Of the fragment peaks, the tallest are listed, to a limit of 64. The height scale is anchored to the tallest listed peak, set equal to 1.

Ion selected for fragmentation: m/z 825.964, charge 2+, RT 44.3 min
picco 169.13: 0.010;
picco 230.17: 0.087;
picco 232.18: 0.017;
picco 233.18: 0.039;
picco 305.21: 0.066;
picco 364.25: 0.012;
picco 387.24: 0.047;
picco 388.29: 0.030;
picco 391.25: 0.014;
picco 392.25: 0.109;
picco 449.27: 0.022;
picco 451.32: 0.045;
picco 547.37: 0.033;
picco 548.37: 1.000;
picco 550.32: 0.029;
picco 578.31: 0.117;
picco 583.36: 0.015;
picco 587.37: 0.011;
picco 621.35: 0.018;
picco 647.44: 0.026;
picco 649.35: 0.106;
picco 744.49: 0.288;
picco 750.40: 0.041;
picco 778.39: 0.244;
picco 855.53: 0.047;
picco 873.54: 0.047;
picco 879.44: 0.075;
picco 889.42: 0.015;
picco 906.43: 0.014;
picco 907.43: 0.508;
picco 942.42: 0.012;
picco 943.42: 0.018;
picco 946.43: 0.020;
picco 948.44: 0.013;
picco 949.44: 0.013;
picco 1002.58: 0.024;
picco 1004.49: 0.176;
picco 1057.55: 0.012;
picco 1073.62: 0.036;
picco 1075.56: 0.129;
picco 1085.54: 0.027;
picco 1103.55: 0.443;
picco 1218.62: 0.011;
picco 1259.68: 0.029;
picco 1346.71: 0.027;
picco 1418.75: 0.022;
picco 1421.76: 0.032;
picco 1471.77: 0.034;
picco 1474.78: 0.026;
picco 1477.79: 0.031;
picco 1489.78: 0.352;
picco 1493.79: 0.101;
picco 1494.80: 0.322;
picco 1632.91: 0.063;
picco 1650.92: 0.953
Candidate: (+304.21)-SGEAEEPVPK(+304.21) [0.99]
Molecular formula: C60[13C]14H121N13[15N]4O24
Theoretical neutral mass: 1649.9121 Da
Matched intensity: 76%
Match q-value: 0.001
Species: Rattus norvegicus
Residues whose order the peaks leave open: none
Fragment annotation:
y1	451.32
y2	548.37
y3	647.44
y4	744.49
y5	873.54
y6	1002.58
y7	1073.62
y9	1259.68
b1	392.25
b2	449.27
b3	578.31
b4	649.35
b5	778.39
b6	907.43
b7	1004.49
b8	1103.55
y5-H2O	855.53
b6-H2O	889.42
b8-H2O	1085.54
a1	364.25
a3	550.32
a4	621.35
a5	750.40
a6	879.44
a8	1075.56
p	1650.92
cleaved tag	305.21

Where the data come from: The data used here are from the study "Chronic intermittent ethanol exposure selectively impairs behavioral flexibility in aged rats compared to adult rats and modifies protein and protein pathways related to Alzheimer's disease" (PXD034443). The specimen is from Rattus norvegicus. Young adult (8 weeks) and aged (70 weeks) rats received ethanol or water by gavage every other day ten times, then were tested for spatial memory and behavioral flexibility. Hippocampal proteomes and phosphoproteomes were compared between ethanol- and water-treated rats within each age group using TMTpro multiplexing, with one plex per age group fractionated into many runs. Recorded for this sample: material: hippocampus; time: young adult (8 weeks old at start); tmt mix: ethanol gavage and water gavage rats; fraction: 12. Proteins were subjected to digestion with trypsin. The mass spectrometer was Q Exactive HF.